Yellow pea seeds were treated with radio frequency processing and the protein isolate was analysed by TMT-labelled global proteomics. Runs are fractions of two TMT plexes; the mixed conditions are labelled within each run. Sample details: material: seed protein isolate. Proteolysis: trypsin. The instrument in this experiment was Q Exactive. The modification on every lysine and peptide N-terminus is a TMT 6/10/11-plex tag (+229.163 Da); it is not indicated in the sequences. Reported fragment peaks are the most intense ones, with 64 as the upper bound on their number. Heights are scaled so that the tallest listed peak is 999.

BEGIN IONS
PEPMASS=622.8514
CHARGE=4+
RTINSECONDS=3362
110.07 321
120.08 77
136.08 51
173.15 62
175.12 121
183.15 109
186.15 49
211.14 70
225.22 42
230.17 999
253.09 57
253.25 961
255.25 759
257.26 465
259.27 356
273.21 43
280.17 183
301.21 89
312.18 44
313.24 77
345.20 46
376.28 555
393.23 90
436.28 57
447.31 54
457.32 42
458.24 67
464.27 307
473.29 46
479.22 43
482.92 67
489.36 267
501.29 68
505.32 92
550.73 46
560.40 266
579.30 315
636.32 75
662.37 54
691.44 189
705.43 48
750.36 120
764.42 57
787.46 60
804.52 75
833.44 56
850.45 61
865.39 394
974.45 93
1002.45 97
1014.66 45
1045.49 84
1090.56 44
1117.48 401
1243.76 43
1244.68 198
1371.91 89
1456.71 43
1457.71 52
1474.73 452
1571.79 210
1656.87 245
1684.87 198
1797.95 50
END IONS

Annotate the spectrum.
  230.17 cleaved tag
  376.28 y1
  1474.73 b9
  1117.48 b8
  865.39 b6
  110.07 Imm-H
  579.30 b3
  464.27 b2
  489.36 y2
  560.40 y3
  1656.87 a11
  1571.79 b10
  1684.87 b11
  691.44 y4
  750.36 b5
  183.15 internal PL-CO
  1002.45 b7
  974.45 a7
  301.21 b1
  1371.91 y8
  636.32 b4
  804.52 y5
  211.14 internal PL
  436.28 a2
  253.09 internal DH
  1457.71 b9-NH3
  136.08 Imm-Y
  1797.95 b12
  550.73 b8-NH3(2+)
  473.29 internal DK
  1014.66 y7
  273.21 a1

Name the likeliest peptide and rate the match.
1) AYDGNDHDKPLLMAIK | high, 99%

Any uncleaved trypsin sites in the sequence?
It has none.

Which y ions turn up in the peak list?
y1, y2, y3, y4, y5, y7 and y8.